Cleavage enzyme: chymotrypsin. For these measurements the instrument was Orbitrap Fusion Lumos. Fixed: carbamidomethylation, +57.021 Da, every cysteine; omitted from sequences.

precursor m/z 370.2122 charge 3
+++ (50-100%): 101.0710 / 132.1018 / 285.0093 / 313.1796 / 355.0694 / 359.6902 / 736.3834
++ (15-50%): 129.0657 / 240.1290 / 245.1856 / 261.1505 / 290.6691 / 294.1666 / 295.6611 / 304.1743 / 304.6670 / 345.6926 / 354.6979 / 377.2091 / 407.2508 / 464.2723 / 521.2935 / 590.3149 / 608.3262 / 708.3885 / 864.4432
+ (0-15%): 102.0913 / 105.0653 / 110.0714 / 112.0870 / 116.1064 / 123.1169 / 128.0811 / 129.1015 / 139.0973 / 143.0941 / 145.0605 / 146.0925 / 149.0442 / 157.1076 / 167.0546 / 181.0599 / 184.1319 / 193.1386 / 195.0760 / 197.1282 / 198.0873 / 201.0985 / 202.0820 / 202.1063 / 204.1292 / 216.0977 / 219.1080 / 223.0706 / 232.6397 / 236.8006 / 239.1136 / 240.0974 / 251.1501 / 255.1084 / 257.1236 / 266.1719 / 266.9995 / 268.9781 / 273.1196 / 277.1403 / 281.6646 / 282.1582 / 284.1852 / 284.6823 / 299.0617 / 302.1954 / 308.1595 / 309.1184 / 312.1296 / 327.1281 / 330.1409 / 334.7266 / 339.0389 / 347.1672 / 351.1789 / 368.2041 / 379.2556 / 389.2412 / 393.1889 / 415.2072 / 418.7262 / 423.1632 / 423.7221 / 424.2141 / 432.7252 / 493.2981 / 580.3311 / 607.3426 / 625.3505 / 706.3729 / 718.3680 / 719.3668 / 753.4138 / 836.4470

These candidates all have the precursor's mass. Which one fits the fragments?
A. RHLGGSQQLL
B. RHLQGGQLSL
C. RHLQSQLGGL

Candidate A. Tally of matched b and y ions: 14 for A, 4 for B and 4 for C.

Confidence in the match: 99%
Assigned peaks:
ion	m/z
y1	132.1018
y2	245.1856
b2	294.1666
b3	407.2508
b3(2+)	204.1292
b4	464.2723
b4(2+)	232.6397
b5	521.2935
b5(2+)	261.1505
b6	608.3262
b6(2+)	304.6670
b7	736.3834
b8	864.4432
b8(2+)	432.7252
b2-NH3	277.1403
b3-H2O	389.2412
b6-H2O	590.3149
b6-H2O(2+)	295.6611
b7-H2O	718.3680
b7-H2O(2+)	359.6902
b8-H2O(2+)	423.7221
b8-NH3(2+)	424.2141
a2	266.1719
a3	379.2556
a5	493.2981
a6	580.3311
a7	708.3885
a8	836.4470
internal GS	145.0605
internal SQ-H2O	198.0873
internal GGS	202.0820
internal SQ	216.0977
internal HL	251.1501
internal GSQ-H2O	255.1084
internal QQ	257.1236
internal GSQ	273.1196
internal GGSQ	330.1409
immonium Q	101.0710
immonium H	110.0714
immonium R-NH3	112.0870